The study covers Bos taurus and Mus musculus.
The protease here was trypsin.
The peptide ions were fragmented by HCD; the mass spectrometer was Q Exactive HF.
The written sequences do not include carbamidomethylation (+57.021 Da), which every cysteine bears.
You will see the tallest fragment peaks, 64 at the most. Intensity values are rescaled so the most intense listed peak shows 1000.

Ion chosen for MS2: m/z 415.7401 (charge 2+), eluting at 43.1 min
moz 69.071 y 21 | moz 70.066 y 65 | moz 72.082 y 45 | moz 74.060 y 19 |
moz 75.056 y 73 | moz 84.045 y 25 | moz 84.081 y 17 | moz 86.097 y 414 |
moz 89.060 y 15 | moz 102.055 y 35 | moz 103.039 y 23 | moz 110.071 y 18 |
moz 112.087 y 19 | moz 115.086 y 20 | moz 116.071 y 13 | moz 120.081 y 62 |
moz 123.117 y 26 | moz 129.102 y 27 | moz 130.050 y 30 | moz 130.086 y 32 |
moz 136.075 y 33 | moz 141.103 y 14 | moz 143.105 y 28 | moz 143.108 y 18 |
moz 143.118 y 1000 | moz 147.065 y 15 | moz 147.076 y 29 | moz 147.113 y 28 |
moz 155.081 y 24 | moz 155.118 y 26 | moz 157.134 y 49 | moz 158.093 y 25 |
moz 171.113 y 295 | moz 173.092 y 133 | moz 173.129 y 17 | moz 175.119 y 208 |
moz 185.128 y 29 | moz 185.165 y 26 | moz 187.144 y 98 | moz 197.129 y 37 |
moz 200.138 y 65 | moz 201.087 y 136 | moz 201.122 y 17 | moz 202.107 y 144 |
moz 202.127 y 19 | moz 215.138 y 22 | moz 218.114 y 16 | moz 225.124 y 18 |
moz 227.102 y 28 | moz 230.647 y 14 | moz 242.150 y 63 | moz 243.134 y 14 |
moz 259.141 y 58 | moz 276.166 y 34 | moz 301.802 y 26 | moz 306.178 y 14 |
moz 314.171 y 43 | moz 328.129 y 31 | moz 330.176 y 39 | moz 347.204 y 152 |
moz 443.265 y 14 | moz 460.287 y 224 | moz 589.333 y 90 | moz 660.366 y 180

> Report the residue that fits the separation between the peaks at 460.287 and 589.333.
Peak-to-peak difference 129.046; matches glutamate (E), residue mass 129.043.

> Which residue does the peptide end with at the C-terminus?
Arginine, R.

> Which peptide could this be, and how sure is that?
GIAELATR (high)

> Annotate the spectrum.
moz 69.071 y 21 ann unassigned | moz 70.066 y 65 ann unassigned | moz 72.082 y 45 ann unassigned | moz 74.060 y 19 ann imm. T |
moz 75.056 y 73 ann unassigned | moz 84.045 y 25 ann imm. E-H2O | moz 84.081 y 17 ann unassigned | moz 86.097 y 414 ann imm. L/I |
moz 89.060 y 15 ann unassigned | moz 102.055 y 35 ann imm. E | moz 103.039 y 23 ann unassigned | moz 110.071 y 18 ann unassigned |
moz 112.087 y 19 ann imm. R-NH3 | moz 115.086 y 20 ann unassigned | moz 116.071 y 13 ann unassigned | moz 120.081 y 62 ann unassigned |
moz 123.117 y 26 ann unassigned | moz 129.102 y 27 ann unassigned | moz 130.050 y 30 ann unassigned | moz 130.086 y 32 ann unassigned |
moz 136.075 y 33 ann unassigned | moz 141.103 y 14 ann unassigned | moz 143.105 y 28 ann unassigned | moz 143.108 y 18 ann unassigned |
moz 143.118 y 1000 ann a2 | moz 147.065 y 15 ann unassigned | moz 147.076 y 29 ann unassigned | moz 147.113 y 28 ann unassigned |
moz 155.081 y 24 ann internal AT-H2O | moz 155.118 y 26 ann unassigned | moz 157.134 y 49 ann internal IA-CO | moz 158.093 y 25 ann y1-NH3 |
moz 171.113 y 295 ann b2 | moz 173.092 y 133 ann internal AT | moz 173.129 y 17 ann unassigned | moz 175.119 y 208 ann y1 |
moz 185.128 y 29 ann internal IA | moz 185.165 y 26 ann unassigned | moz 187.144 y 98 ann unassigned | moz 197.129 y 37 ann unassigned |
moz 200.138 y 65 ann unassigned | moz 201.087 y 136 ann internal AE | moz 201.122 y 17 ann unassigned | moz 202.107 y 144 ann unassigned |
moz 202.127 y 19 ann unassigned | moz 215.138 y 22 ann internal EL-CO | moz 218.114 y 16 ann unassigned | moz 225.124 y 18 ann internal EL-H2O |
moz 227.102 y 28 ann unassigned | moz 230.647 y 14 ann y4(2+) | moz 242.150 y 63 ann b3 | moz 243.134 y 14 ann internal EL |
moz 259.141 y 58 ann y2-NH3 | moz 276.166 y 34 ann y2 | moz 301.802 y 26 ann unassigned | moz 306.178 y 14 ann unassigned |
moz 314.171 y 43 ann internal IAE | moz 328.129 y 31 ann unassigned | moz 330.176 y 39 ann y3-NH3 | moz 347.204 y 152 ann y3 |
moz 443.265 y 14 ann y4-NH3 | moz 460.287 y 224 ann y4 | moz 589.333 y 90 ann y5 | moz 660.366 y 180 ann y6

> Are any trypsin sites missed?
None.